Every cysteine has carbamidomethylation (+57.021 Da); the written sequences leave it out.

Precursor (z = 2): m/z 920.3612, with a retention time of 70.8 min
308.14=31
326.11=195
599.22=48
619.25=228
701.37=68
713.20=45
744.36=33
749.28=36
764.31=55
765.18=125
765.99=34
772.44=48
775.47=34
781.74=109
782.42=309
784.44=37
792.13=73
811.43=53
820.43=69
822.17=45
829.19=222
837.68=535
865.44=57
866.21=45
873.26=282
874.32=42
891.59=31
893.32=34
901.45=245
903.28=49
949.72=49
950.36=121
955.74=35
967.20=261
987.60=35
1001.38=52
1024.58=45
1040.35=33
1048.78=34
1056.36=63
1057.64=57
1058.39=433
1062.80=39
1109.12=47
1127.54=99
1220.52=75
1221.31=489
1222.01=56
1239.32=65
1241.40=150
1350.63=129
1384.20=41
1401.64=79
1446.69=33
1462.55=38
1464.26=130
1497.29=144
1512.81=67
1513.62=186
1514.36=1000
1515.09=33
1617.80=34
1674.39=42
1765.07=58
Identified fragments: 326.11 -> y2; 599.22 -> y4; 713.20 -> y5; 873.26 -> y6; 1001.38 -> y7; 1058.39 -> y8; 1221.31 -> y9; 1350.63 -> y10; 1464.26 -> y11; 619.25 -> b5; 782.42 -> b6; 967.20 -> b8; 1127.54 -> b9; 1241.40 -> b10; 1401.64 -> b11; 1514.36 -> b12; 308.14 -> y2-H2O; 1040.35 -> y8-H2O; 764.31 -> b6-H2O; 765.18 -> b6-NH3; 822.17 -> b7-NH3; 950.36 -> b8-NH3; 811.43 -> a7; 765.99 -> b6-NH3 M+1; 874.32 -> y6 M+1
Call: VEFNEYGQCNCICF
Estimated probability: 99%
Modified residues: only the fixed ones | Intensity explained: 60% | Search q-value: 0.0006 | Protein match: Spider silk-constituting element SpiCE-NMa2A5 (SpiCE-NMa2A5, A0A8X6USZ9) | Observed mass: 1838.708 Da | Order not fixed by the main ion series: V1-F3, C13-F14

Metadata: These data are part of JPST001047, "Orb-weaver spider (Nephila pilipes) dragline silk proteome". The biological source of the sample is Nephila pilipes. Experimental condition: material: dragline silk. The protease here was trypsin. The data come from LTQ Orbitrap. Fragment tolerance: 0.5 m/z.